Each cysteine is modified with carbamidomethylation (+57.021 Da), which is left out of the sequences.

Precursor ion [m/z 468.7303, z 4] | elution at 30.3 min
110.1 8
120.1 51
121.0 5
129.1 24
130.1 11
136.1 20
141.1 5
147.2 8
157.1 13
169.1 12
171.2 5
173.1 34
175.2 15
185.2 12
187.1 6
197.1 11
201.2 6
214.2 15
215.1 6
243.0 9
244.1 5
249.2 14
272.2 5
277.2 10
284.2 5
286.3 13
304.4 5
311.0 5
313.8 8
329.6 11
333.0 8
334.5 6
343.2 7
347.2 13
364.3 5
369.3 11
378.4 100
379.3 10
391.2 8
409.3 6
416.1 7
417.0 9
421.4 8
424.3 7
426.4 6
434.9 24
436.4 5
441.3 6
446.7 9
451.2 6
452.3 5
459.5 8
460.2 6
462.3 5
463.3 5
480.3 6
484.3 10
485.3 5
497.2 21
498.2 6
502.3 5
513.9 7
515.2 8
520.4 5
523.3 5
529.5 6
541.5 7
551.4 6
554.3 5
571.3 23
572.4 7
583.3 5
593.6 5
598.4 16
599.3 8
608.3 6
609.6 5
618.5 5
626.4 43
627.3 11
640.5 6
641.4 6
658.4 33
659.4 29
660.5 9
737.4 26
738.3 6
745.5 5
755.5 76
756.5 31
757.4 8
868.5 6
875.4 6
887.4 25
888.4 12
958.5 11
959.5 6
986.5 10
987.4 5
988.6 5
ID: EGDGREFGGVLPSSHATR
How sure: 99%
Elemental formula: C78H122N26O28
Monoisotopic mass: 1870.8922 Da
Precursor mass error: -0.0 ppm
Share of listed intensity explained: 50%
Organism: Toxoplasma gondii
Measured neutral mass: 1870.892 Da
Order not fixed by the main ion series: E1-G2, D3-R5, E6-F7, G8-V10, A16-T17
Identified fragments:
| m/z | ion |
|---|---|
| 110.1 | Imm-H |
| 120.1 | Imm-F |
| 157.1 | y1-H2O |
| 169.1 | b2-H2O |
| 175.2 | y1 |
| 187.1 | b2 |
| 286.3 | y5++ |
| 347.2 | y3 |
| 378.4 | y7++ |
| 434.9 | y8++ |
| 484.3 | y4 |
| 497.2 | b5-H2O |
| 515.2 | b5 |
| 541.5 | y11++ |
| 554.3 | y5-NH3 |
| 571.3 | y5 |
| 572.4 | y5 iso1 |
| 626.4 | b6-H2O |
| 627.3 | b6-H2O iso1 |
| 658.4 | y6 |
| 737.4 | y7-H2O |
| 738.3 | y7-H2O iso1 |
| 755.5 | y7 |
| 756.5 | y7 iso1 |
| 868.5 | y8 |
| 887.4 | b9-H2O |
| 888.4 | b9-H2O iso1 |

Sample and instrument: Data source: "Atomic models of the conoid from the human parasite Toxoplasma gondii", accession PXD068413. Organism(s): Toxoplasma gondii. Peptides were produced with trypsin as the protease. Acquisition was done on Orbitrap Eclipse. The fragment scans are low resolution (about ±0.5 m/z).